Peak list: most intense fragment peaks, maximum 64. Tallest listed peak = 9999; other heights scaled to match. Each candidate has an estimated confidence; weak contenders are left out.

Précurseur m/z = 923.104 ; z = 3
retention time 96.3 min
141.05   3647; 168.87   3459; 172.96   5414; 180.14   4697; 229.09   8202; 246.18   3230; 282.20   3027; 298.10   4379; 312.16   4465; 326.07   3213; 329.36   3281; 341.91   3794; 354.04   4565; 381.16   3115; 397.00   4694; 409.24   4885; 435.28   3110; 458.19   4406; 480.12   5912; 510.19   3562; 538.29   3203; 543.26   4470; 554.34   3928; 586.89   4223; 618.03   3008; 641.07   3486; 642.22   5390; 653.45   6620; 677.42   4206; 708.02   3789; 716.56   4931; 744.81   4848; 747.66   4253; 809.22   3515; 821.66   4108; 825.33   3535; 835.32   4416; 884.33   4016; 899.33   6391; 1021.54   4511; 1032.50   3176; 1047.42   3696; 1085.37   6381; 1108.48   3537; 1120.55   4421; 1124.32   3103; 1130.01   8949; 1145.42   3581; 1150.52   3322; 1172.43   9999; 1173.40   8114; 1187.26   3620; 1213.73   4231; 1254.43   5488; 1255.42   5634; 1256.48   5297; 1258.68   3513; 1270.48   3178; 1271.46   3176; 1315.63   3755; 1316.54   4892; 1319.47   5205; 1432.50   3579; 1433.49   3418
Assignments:
  246.18 y2 +VK
  409.24 y3 +Y
  538.29 y4 +E
  899.33 y7 +M[Oxidation]VD
  1085.37 y8 +W
  1172.43 y9 +S
  1319.47 y10 +M[Oxidation]
  1432.50 y11 +I
  809.22 y13^2 +GQ
  1213.73 y21^2
  1270.48 y22^2 +I
  229.09 b2 +ID
  510.19 b5 +IPA
  1150.52 b11
  1173.40 y9 13C
  1433.49 y11 13C
Candidates: {"IDIPAPDVNTNGQIM[Oxidation]SWM[Oxidation]VDEYVK": "99%"}
PTMs: oxidation on M15 and oxidation on M18
Chemical formula: C121H187N29O41S2
Protein match: Glutamate dehydrogenase (gluD, D6GU59)

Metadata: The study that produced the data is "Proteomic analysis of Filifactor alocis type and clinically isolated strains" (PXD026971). Sample source (organism): Filifactor alocis. The study compares the whole proteomes of a Filifactor alocis reference strain and nine clinical oral isolates by label-free quantification, in triplicate cultures per strain. Strains carrying the RTX toxin gene ftxA are compared with strains lacking it. Digest: trypsin. Precursors were fragmented using HCD; instrument: Orbitrap Fusion. MS2 resolution: low (0.5 m/z tolerance).